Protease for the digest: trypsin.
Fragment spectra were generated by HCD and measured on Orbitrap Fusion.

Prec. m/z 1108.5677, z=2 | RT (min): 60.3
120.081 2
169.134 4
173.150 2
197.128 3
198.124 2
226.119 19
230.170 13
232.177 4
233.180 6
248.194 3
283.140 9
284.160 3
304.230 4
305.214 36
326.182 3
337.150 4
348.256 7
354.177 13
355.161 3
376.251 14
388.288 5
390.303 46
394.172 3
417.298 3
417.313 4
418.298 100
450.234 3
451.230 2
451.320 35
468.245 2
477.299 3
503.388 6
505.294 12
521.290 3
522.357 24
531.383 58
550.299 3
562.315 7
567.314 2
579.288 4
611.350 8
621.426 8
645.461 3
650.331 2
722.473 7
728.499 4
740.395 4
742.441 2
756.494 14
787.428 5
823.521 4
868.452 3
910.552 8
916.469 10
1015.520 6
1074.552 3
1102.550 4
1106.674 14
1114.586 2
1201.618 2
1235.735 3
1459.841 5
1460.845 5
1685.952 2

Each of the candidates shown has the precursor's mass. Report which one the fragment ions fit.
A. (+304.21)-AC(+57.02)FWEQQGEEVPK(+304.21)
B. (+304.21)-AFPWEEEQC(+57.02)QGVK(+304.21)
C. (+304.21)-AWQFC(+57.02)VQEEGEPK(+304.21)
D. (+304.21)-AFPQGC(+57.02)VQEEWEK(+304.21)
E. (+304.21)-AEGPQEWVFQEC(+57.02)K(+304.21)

E - (+304.21)-AEGPQEWVFQEC(+57.02)K(+304.21). Counting the matched b and y ions gives 2 for A, 2 for B, 2 for C, 2 for D and 13 for E.

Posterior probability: 0.99
What each peak is: 120.081 Imm-F, 283.140 GPQ internal, 305.214 cleaved tag, 337.150 PQE-H2O internal, 348.256 a1, 355.161 PQE internal, 376.251 b1, 451.320 y1, 477.299 a2, 505.294 b2, 562.315 b3, 611.350 y2, 740.395 y3, 787.428 b5, 868.452 y4, 916.469 b6, 1015.520 y5, 1074.552 a7, 1102.550 b7, 1114.586 y6, 1201.618 b8
Probably mixed in: (+304.21)-ILPQPQGAPVSTTVAK(+304.21) (2+, m/z 1108.17): 522.357 y2, 531.383 b2, 621.426 y3, 722.473 y4, 756.494 b4, 823.521 y5, 910.552 y6, 1106.674 y8, 1459.841 y12